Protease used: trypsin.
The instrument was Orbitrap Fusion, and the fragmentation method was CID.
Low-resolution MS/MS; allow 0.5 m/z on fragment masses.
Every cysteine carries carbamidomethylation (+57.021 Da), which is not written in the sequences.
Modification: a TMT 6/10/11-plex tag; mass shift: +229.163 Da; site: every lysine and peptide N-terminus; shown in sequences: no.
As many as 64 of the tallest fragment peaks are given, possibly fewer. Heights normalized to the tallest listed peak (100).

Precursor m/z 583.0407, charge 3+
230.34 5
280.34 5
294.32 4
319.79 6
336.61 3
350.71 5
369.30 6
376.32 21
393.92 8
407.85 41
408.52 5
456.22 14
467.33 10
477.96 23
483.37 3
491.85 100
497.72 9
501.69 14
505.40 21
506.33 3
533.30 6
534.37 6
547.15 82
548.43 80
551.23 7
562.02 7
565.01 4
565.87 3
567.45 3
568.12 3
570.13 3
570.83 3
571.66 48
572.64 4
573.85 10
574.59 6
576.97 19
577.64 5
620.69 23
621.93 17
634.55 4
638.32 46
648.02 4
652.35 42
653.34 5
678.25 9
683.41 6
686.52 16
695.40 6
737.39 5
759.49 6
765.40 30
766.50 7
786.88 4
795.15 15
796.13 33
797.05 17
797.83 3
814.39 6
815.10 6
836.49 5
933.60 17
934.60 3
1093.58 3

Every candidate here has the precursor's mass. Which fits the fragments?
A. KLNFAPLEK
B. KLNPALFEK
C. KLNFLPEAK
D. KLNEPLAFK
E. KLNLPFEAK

KLNPALFEK, listed as B. The counts of b and y ions that match are 13 for A, 16 for B, 10 for C, 9 for D and 8 for E.

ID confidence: very high
Ion assignments: 376.32 (y1); 505.40 (y2); 652.35 (y3); 765.40 (y4); 836.49 (y5); 933.60 (y6); 467.33 (y6 2+); 294.32 (b1 2+); 407.85 (b3 2+); 456.22 (b4 2+); 491.85 (b5 2+); 548.43 (b6 2+); 686.52 (b8 2+); 506.33 (y2 iso1); 653.34 (y3 iso1); 766.50 (y4 iso1); 934.60 (y6 iso1)